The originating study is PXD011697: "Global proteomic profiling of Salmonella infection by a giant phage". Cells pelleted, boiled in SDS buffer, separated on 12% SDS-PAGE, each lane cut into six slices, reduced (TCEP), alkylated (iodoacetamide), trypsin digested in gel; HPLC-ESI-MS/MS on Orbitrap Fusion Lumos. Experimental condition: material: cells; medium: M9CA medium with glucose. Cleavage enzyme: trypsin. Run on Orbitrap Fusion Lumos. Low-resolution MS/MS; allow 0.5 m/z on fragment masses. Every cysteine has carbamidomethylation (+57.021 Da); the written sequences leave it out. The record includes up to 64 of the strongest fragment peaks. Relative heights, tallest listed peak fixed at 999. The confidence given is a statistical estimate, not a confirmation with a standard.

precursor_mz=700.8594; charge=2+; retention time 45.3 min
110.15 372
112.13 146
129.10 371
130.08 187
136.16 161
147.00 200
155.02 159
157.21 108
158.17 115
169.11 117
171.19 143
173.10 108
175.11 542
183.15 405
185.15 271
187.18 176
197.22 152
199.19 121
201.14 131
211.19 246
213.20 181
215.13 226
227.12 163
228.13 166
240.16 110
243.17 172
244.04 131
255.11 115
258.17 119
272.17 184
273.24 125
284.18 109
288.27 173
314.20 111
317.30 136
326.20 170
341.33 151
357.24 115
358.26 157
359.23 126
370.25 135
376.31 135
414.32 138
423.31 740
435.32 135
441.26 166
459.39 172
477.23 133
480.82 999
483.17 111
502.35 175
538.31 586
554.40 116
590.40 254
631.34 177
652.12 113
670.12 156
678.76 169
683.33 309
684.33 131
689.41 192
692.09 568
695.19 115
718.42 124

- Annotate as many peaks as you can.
  y1	175.11
y4	376.31
y5	477.23
y6	590.40
y7	689.41
y9++	480.82
y12++	631.34
b2	211.19
b3	326.20
b4	441.26
y2-NH3	215.13
y3-NH3	272.17
y4-H2O	358.26
a1	112.13
a2	183.15
y8++ or b4-H2O	423.31
y10++ or b5-H2O	538.31
precursor-H2O++	692.09

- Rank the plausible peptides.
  {"(+26.02)-LADDDRVLTSGGR": "fairly confident"}

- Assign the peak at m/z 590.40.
  The peak at m/z 590.40 is assigned to y6, which represents the last 6 residues (LTSGGR), charge 1+.

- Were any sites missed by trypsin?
  Count: 1. Location: after R6.

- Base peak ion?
  Peak at m/z 480.82, assigned y9++: the last 9 residues (DRVLTSGGR), charge 2+.